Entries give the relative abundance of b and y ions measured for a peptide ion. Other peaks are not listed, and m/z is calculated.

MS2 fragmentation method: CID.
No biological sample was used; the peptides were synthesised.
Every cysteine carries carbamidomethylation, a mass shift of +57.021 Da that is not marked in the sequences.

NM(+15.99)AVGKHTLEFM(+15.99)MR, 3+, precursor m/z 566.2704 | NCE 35
175.119 / 34 [y1]
227.101 / 27 [y3 2+]
262.086 / 248 [b2]
300.635 / 34 [y4 2+]
306.159 / 17 [y2]
309.157 / 9 [b6 2+]
333.123 / 156 [b3]
365.157 / 25 [y5 2+]
428.211 / 158 [b8 2+]
432.191 / 114 [b4]
453.195 / 125 [y3]
472.222 / 73 [y7 2+]
484.753 / 143 [b9 2+]
489.213 / 30 [b5]
540.752 / 213 [y8 2+]
549.274 / 467 [b10 2+]
600.263 / 217 [y4]
604.799 / 42 [y9 2+]
617.308 / 44 [b6]
622.808 / 40 [b11 2+]
633.310 / 306 [y10 2+]
682.844 / 228 [y11 2+]
696.326 / 46 [b12 2+]
718.363 / 1000 [y12 2+]
729.306 / 464 [y5]
754.366 / 25 [b7]
761.846 / 61 [b13 2+]
791.881 / 66 [y13 2+]
842.390 / 118 [y6]
855.414 / 33 [b8]
943.438 / 59 [y7]
968.498 / 14 [b9]
1080.496 / 29 [y8]
1097.541 / 4 [b10]
1244.609 / 2 [b11]
1364.681 / 1 [y11]

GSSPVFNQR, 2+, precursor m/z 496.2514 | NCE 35
175.119 / 61 [y1]
232.093 / 18 [b3]
282.648 / 2 [y4 2+]
303.178 / 52 [y2]
332.182 / 4 [y5 2+]
380.709 / 1000 [y6 2+]
417.220 / 139 [y3]
424.225 / 287 [y7 2+]
428.214 / 76 [b5]
564.289 / 142 [y4]
575.282 / 96 [b6]
663.357 / 35 [y5]
689.325 / 32 [b7]
760.410 / 145 [y6]
817.384 / 26 [b8]
847.442 / 11 [y7]

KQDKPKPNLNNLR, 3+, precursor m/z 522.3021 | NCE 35
175.119 / 38 [y1]
257.161 / 26 [b2]
288.203 / 145 [y2]
299.171 / 2 [b5 2+]
315.190 / 8 [y5 2+]
363.219 / 48 [b6 2+]
372.188 / 88 [b3]
372.212 / 88 [y6 2+]
402.246 / 25 [y3]
420.738 / 301 [y7 2+]
484.785 / 61 [y8 2+]
500.283 / 124 [b4]
525.309 / 1 [b9 2+]
533.312 / 176 [y9 2+]
582.330 / 15 [b10 2+]
597.336 / 343 [b5]
597.359 / 343 [y10 2+]
629.373 / 98 [y5]
654.873 / 721 [y11 2+]
695.894 / 35 [b12 2+]
718.902 / 1000 [y12 2+]
725.430 / 121 [b6]
743.416 / 81 [y6]
822.483 / 1 [b7]
840.469 / 279 [y7]
968.564 / 12 [y8]
1049.610 / 4 [b9]
1065.616 / 80 [y9]
1193.711 / 1 [y10]

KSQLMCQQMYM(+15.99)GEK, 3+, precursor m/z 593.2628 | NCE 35
167.092 / 2 [y3 2+]
216.134 / 49 [b2]
229.142 / 3 [b4 2+]
276.155 / 16 [y2]
294.662 / 26 [b5 2+]
322.141 / 50 [y5 2+]
333.177 / 119 [y3]
344.193 / 79 [b3]
374.678 / 83 [b6 2+]
387.662 / 125 [y6 2+]
438.707 / 224 [b7 2+]
451.691 / 116 [y7 2+]
457.277 / 295 [b4]
480.212 / 199 [y4]
502.736 / 595 [b8 2+]
515.720 / 105 [y8 2+]
568.256 / 470 [b9 2+]
588.317 / 31 [b5]
643.276 / 1000 [y5]
649.788 / 74 [b10 2+]
661.256 / 354 [y10 2+]
717.798 / 165 [y11 2+]
723.306 / 126 [b11 2+]
748.348 / 214 [b6]
751.817 / 35 [b12 2+]
774.316 / 940 [y6]
781.827 / 60 [y12 2+]
816.338 / 408 [b13 2+]
825.343 / 36 [y13 2+]
876.407 / 154 [b7]
902.375 / 329 [y7]
1004.465 / 77 [b8]
1030.433 / 47 [y8]
1135.506 / 23 [b9]
1190.464 / 7 [y9]
1298.569 / 4 [b10]